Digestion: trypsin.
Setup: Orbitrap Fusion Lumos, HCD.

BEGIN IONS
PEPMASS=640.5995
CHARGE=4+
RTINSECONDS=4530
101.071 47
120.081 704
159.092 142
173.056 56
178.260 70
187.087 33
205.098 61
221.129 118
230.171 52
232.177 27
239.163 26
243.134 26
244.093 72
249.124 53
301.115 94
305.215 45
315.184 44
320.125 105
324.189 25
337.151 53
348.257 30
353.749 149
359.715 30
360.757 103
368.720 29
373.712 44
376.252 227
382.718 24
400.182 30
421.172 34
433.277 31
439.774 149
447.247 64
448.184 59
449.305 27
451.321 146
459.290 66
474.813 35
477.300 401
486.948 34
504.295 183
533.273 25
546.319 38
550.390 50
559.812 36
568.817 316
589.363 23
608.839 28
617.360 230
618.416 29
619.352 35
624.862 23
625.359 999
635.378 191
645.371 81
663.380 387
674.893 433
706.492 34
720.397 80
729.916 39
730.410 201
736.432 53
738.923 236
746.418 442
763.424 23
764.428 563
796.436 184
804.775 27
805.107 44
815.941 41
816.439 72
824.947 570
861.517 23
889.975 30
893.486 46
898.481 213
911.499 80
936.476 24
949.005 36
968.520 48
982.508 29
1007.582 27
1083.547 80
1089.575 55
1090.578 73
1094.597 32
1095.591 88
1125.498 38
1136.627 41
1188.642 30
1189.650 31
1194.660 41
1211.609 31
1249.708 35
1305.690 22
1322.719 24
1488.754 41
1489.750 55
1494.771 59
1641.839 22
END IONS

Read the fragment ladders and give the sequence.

The 4+ precursor at m/z 640.5995 corresponds to a neutral mass of 2558.369 Da.

y series from the C-terminal end, starting value H2O + H+ (19.018):
y1 451.321: +432.303 = K(+304.21)
y2 550.390: +99.069 = V
y3 706.492: +156.102 = R
y 1007.582: +301.090 = maybe D + W; order not shown
y 1136.627: +129.045 = E
y 1249.708: +113.081 = L/I
Remaining mass between the last y ion and MH+: 1309.67 = residues not identified by this step

From the N-terminus, the b series, with one proton (1.007) as its origin:
b1 376.252: +375.245 = A with the terminal +304.21
b2 477.300: +101.048 = T
b3 663.380: +186.080 = W
b4 764.428: +101.048 = T
b5 911.499: +147.071 = F
b6 968.520: +57.021 = G
b7 1083.547: +115.027 = D
b8 1211.609: +128.062 = Q

Given the precursor mass, the b ion at 1211.609 and the y ion at 1249.708 break bonds that are 99.07 apart: V

Result: [TMTpro]-ATWTFGDQVLE<301.090>RVK[TMTpro], incomplete where a mass is shown. Each L may be isoleucine.

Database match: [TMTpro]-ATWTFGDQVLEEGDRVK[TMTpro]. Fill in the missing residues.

Gap 301.090 -> EGD (301.091)
The peptide's calculated mass is 2558.363 Da.

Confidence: near certain, 99%
Ions assigned: immonium Q at 101.071, immonium F at 120.081, immonium W at 159.092, GD internal at 173.056, FG internal at 205.098, TF-CO internal at 221.129, LE internal at 243.134, DQ internal at 244.093, TF internal at 249.124, GDQ internal at 301.115, intact tag at 305.215, FGD internal at 320.125, a1 at 348.257, y3 2+ at 353.749, b1 at 376.252, GDQV internal at 400.182, TFGD internal at 421.172, y5 2+ at 439.774, FGDQ internal at 448.184, a2 at 449.305, y1 at 451.321, b2-H2O at 459.290, b2 at 477.300, y6 2+ at 504.295, y2 at 550.390, y7-H2O 2+ at 559.812, y7 2+ at 568.817, y8 2+ at 625.359, b3-H2O at 645.371, b3 at 663.380, y9 2+ at 674.893, y3 at 706.492, y10-H2O 2+ at 729.916, y10-NH3 2+ at 730.410, a4 at 736.432, y10 2+ at 738.923, b4-H2O at 746.418, b4 at 764.428, y11 2+ at 796.436, y12-H2O 2+ at 815.941, y12-NH3 2+ at 816.439, y12 2+ at 824.947, y5-NH3 at 861.517, y13-NH3 2+ at 889.975, b5-H2O at 893.486, y13 2+ at 898.481, b5 at 911.499, y14 2+ at 949.005, b6 at 968.520, y6 at 1007.582, b7 at 1083.547, y7 at 1136.627, b8 at 1211.609, y8 at 1249.708